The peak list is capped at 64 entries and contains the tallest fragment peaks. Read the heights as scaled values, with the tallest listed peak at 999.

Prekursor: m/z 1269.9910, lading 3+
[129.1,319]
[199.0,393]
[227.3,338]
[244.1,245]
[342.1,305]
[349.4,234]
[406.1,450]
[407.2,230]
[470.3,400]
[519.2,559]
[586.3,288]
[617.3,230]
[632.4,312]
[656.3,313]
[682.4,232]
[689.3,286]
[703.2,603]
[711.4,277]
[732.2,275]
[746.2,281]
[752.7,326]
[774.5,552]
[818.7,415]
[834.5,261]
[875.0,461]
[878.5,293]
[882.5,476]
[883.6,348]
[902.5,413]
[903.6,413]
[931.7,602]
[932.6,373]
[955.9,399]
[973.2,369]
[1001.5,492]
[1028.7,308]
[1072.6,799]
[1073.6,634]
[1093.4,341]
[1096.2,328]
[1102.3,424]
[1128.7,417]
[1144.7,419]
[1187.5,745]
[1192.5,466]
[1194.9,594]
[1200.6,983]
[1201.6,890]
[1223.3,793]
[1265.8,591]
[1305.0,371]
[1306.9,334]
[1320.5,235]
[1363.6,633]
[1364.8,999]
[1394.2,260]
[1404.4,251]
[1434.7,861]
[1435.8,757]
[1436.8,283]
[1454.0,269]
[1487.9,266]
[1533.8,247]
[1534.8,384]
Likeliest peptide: LLQDFFNGKELN[Deamidated]KSINPDEAVAYGAAVQAAILSGDK (prob. 40%) / LLQDFFN[Deamidated]GKELNKSINPDEAVAYGAAVQAAILSGDK (prob. 35%) / LLQDFFNGKELNKSIN[Deamidated]PDEAVAYGAAVQAAILSGDK (prob. 5%) / LLQDFFNGKELNKSINPDEAVAYGAAVQAAILSGDK via the M+1 peak (prob. 5%)
Observed mass: 3806.951 Da
Annotation (best match): 406.1 = y4, 519.2 = y5 +L, 632.4 = y6 +I, 703.2 = y7 +A, 774.5 = y8 +A, 902.5 = y9 +Q, 1001.5 = y10 +V, 1072.6 = y11 +A, 1200.6 = y13 +GA, 1363.6 = y14 +Y, 682.4 = y14^2+, 1434.7 = y15 +A, 1533.8 = y16 +V, 227.3 = b2 +LL, 470.3 = b4 +QD, 617.3 = b5 +F, 878.5 = b7 +FN, 1192.5 = b10 +GKE, 875.0 = b15^2+, 1187.5 = b21^2+, 1223.3 = b22^2+ +A, 1305.0 = b23^2+ +Y, 1404.4 = b26^2+ +GAA, 1454.0 = b27^2+ +V, 129.1 = y1-H2O, 244.1 = y2-H2O, 199.0 = a2, 1194.9 = y24^2+ or y34^3+, 1073.6 = y11 isotope, 1201.6 = y13 isotope, 1435.8 = y15 isotope

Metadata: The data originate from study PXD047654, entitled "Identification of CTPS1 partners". This one is from Homo sapiens. Conditions of this sample: strain: HEK293T; material: cells; extract: GFP-Trap immunoprecipitate, on-bead tryptic digest. Protease used: trypsin. Acquisition: HCD on Orbitrap Fusion. The fragment scans are low resolution (about ±0.5 m/z).